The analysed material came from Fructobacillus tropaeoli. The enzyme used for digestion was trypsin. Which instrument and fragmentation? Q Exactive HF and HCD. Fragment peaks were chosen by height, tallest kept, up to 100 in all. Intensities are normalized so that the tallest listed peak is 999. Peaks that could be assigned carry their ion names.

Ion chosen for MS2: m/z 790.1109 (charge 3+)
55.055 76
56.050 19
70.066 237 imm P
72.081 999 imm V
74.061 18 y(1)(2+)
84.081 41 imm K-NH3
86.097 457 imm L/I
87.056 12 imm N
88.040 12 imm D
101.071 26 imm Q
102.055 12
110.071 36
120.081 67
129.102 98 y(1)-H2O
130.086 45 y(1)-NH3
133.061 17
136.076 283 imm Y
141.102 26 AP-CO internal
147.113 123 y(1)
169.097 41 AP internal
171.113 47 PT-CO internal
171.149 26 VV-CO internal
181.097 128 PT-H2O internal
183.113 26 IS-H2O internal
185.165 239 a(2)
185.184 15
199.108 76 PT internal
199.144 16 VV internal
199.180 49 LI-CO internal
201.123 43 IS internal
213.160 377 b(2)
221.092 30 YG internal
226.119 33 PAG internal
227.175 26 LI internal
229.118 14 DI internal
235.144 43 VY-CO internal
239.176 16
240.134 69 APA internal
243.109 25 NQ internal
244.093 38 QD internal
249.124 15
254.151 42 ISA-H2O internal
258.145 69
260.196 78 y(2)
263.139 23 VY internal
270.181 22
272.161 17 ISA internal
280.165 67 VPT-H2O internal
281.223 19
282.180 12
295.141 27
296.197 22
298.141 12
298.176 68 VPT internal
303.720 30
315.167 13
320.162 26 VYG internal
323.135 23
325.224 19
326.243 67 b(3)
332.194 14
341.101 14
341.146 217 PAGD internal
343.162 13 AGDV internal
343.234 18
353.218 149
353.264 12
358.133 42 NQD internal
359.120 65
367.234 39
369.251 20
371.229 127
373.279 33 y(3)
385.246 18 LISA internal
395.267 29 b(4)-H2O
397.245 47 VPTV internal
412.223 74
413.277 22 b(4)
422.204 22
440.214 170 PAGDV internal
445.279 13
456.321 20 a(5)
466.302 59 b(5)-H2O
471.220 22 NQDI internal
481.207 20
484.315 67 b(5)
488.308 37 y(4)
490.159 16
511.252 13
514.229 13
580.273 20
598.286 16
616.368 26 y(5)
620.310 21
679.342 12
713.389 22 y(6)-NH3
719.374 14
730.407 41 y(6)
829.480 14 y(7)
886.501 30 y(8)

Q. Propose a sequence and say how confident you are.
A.
  VLISAPAGDVPTVVYGVNQDILK - 99%

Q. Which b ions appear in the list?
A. b2, b3, b4 and b5.

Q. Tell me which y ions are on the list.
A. y1, y2, y3, y4, y5, y6, y7 and y8.

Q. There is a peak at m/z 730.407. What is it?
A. The annotation at m/z 730.407 is y(6), which stands for the last 6 residues (NQDILK), charge 1+.

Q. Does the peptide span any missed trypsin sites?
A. No site was missed.